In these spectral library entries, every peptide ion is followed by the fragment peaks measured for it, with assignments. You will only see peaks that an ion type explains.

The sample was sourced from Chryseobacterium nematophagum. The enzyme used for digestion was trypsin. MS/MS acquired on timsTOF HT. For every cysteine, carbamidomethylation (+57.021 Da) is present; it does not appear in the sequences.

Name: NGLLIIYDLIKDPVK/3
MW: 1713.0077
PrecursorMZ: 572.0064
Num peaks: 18
285.153 13 b3
343.242 8 y3
392.182 17 int(IYD)
398.246 15 b4
458.253 10 y4
511.315 9 b5
545.814 31 y9²⁺
650.390 14 y11-NH3²⁺
658.900 10 y11²⁺
659.405 16 y11²⁺+i
699.442 12 y6
715.427 17 y12²⁺
787.484 10 b7
800.495 10 y14²⁺
927.561 9 y8
1090.620 20 y9
1186.676 9 y10-NH3
1203.697 100 y10
Confidence: 99%

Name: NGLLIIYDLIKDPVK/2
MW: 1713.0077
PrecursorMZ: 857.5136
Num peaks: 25
285.153 10 b3
343.230 2 y3
381.216 2 b4-NH3
398.240 14 b4
458.258 2 y4
483.326 3 a5
494.292 3 b5-NH3
511.324 10 b5
586.353 2 y5
596.412 1 a6
607.375 1 b6-NH3
624.409 6 b6
699.436 2 y6
715.441 3 y12²⁺
771.985 1 y13²⁺
787.464 1 b7
812.525 5 y7
927.549 4 y8
1090.617 18 y9
1203.700 21 y10
1316.781 11 y11
1371.788 1 b12
1372.793 2 b12+i
1429.860 10 y12
1714.019 100 precursor
Confidence: 99%